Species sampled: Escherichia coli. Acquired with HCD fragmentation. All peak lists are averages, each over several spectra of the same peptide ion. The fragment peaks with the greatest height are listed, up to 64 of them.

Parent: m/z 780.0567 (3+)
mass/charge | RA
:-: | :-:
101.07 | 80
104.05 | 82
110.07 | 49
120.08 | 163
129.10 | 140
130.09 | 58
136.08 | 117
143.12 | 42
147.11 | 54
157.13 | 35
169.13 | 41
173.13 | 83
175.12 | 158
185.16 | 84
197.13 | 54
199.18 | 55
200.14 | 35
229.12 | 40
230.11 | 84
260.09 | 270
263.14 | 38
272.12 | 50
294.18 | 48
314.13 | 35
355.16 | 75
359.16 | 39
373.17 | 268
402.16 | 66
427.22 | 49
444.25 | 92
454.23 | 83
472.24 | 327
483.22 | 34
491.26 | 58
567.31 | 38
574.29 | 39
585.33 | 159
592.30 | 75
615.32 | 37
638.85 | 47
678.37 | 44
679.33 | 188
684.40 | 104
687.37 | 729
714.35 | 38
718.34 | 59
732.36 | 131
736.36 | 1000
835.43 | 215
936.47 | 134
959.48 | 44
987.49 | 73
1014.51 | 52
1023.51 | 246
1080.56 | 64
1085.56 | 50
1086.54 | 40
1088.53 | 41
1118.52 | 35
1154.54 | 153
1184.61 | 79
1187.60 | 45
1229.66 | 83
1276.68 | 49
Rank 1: SGDLVIVTQGDVMSTVGSTNTTR (prob. 99%)
Modifications: none | Chemical formula: C95H164N28O38S | Backbone bonds with an ion: 15 of 22 | Protein match: Pyruvate kinase II (pykA, P21599) | Location: 453-475 | Order not shown by the fragments: S1-D3, T8-D11, N20-T22
Peak identities: y1 = 175.12; y4 = 491.26; y5 = 592.30; y6 = 679.33; y7 = 736.36; y8 = 835.43; y9 = 936.47; y10 = 1023.51; y11 = 1154.54; b3 = 260.09; b4 = 373.17; b5 = 472.24; b6 = 585.33; b7 = 684.40; b11 = 1085.56; b12 = 1184.61; y5-H2O = 574.29; y7-H2O = 718.34; b4-H2O = 355.16; b5-H2O = 454.23; b6-H2O = 567.31; a5 = 444.25; internal-DL = 229.12; internal-TQ = 230.11; internal-GDV = 272.12; internal-TQGD = 402.16; Imm-Q = 101.07; Imm-M = 104.05